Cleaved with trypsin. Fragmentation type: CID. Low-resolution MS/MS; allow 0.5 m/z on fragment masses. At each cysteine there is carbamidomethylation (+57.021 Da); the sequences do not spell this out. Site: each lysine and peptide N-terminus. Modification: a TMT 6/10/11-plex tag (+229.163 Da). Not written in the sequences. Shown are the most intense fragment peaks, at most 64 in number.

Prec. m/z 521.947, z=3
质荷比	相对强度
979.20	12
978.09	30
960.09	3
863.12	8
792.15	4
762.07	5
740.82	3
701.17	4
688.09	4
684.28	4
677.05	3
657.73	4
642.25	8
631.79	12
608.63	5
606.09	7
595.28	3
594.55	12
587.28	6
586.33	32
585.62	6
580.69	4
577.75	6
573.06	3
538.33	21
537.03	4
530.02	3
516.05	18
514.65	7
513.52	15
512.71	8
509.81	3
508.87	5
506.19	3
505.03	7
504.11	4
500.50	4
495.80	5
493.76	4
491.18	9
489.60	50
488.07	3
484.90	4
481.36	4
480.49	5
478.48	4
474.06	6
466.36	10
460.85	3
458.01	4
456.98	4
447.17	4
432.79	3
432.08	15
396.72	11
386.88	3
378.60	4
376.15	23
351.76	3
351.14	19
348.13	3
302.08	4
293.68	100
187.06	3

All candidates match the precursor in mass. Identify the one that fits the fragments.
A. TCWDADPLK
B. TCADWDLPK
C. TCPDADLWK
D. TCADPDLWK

Answer: A

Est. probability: 99%
Peak identities: 293.68: y_3++, 351.14: y_4++, 376.15: y_1+, 386.88: y_5++, 396.72: b_4++, 432.08: b_5++, 489.60: b_6++, 491.18: b_2+, 516.05: precursor-H2O+++, 538.33: b_7++, 586.33: y_3+, 587.28: y_3+ 13C, 594.55: b_8++, 792.15: b_4+, 863.12: b_5+, 978.09: b_6+, 979.20: b_6+ 13C